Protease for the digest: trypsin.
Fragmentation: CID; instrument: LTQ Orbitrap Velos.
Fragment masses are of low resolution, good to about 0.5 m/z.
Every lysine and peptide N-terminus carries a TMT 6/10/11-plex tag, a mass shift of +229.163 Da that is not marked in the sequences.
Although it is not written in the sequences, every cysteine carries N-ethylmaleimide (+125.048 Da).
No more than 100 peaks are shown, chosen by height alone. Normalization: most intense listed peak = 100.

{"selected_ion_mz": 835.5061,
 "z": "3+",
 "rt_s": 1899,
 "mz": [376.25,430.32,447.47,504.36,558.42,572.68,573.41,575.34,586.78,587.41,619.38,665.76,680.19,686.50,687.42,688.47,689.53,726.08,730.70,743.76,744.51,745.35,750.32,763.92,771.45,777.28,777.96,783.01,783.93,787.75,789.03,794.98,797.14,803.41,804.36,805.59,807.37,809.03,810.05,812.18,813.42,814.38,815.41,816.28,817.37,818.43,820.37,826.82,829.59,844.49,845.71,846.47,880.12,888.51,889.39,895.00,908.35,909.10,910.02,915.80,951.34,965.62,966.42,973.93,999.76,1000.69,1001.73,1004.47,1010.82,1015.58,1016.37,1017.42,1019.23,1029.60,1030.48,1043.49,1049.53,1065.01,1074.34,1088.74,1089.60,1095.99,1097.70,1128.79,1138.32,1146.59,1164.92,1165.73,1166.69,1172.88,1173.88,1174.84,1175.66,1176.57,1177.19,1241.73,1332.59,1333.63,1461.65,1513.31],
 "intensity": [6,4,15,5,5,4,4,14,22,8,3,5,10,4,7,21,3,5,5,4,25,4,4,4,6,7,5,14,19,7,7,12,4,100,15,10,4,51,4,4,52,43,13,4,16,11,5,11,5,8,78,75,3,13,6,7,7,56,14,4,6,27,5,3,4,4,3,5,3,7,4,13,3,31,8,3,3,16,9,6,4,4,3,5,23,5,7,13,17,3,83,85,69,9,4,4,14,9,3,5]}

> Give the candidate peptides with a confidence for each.
VKKEWEEAELQAK [secure]

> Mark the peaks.
b9++ = 909.10; b7++ = 809.03; b11++ = 1029.60; b10++ = 965.62; b6++ = 744.51; b4++ = 586.78; y4 = 688.47; b12++ = 1065.01; y5 = 817.37; y2 = 447.47; y3 = 575.34; y9 = 1332.59; y6 = 888.51; y7 = 1017.42; b5++ = 680.19; y9 13C = 1333.63; b8++ = 844.49; y12++ = 1088.74; y6 13C = 889.39; y1 = 376.25; y8 = 1146.59; b2 = 686.50; y2-NH3 = 430.32; y4 13C = 689.53; y10 = 1461.65; b4 = 1172.88